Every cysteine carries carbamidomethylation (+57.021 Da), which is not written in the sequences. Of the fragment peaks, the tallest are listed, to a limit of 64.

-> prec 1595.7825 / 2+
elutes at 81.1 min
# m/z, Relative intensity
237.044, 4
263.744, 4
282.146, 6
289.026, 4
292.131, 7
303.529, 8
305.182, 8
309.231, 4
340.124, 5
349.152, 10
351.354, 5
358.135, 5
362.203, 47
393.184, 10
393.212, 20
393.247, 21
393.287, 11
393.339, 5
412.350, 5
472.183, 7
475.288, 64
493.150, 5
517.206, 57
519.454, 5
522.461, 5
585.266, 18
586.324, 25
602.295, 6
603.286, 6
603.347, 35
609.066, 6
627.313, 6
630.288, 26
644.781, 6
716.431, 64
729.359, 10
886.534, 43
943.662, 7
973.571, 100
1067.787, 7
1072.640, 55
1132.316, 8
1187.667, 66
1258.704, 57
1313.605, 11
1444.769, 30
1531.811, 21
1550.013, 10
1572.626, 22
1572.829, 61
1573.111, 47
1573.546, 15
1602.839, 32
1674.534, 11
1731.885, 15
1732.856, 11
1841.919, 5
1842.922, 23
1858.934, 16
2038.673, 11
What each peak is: y3 = 305.18 | y4 = 362.20 | y5 = 475.29 | y6 = 603.35 | y7 = 716.43 | y9 = 886.53 | y10 = 973.57 | y11 = 1072.64 | y12 = 1187.67 | y13 = 1258.70 | y14 = 1444.77 | y15 = 1531.81 | y16 = 1602.84 | y17 = 1731.89 | y6-NH3 = 586.32 | y18-H2O = 1841.92 | y18-NH3 = 1842.92 | b5-H2O = 517.21 | b6-H2O = 630.29 | b7-H2O = 729.36 | b13-H2O = 1313.61 | internal YQ = 292.13 | internal GYQ = 349.15 | internal DGGQ = 358.14
Putative peptide: EGYQGLVDGGQNIQEASWADVSGILQLGGTK
Estimated probability: 90%
Also possible: none
PTMs: none
Formula: C138H216N38O49
Matched intensity: 67%
Bond coverage: 14 of 30
Order not shown by the fragments: E1-Q14, G23-I24, G29-K31

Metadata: This sample is of Schistosoma mansoni origin. Protease for the digest: trypsin.